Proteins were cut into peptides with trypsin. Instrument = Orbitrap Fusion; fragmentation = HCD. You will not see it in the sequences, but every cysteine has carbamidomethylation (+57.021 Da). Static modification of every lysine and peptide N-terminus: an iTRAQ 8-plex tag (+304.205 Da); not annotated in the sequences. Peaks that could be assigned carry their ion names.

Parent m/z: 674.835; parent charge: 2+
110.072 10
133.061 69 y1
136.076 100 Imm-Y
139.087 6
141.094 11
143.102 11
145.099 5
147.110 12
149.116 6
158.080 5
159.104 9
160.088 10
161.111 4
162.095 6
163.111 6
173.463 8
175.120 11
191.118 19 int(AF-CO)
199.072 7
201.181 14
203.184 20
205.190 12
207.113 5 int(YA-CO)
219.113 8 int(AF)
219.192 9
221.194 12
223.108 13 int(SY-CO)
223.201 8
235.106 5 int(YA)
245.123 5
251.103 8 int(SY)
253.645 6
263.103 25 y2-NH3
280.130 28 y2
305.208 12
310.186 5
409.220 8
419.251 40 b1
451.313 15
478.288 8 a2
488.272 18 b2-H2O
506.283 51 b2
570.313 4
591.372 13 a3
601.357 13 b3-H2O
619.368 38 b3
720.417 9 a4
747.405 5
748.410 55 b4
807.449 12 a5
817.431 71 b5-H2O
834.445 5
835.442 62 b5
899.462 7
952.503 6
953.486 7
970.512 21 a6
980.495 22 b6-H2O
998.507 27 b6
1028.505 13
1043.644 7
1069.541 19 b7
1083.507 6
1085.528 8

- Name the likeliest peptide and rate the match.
  NSLESYAFN [0.99]

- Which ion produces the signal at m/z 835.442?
  m/z 835.442 is due to b5, that is, the first 5 residues (NSLES), charge 1+.

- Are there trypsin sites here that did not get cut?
  No missed sites.

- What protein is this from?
  Heat shock protein family A (Hsp70) member 8 (HSPA8, A0A286ZWK2), residues 587 to 595 (not unique: other genes encoding it, 3).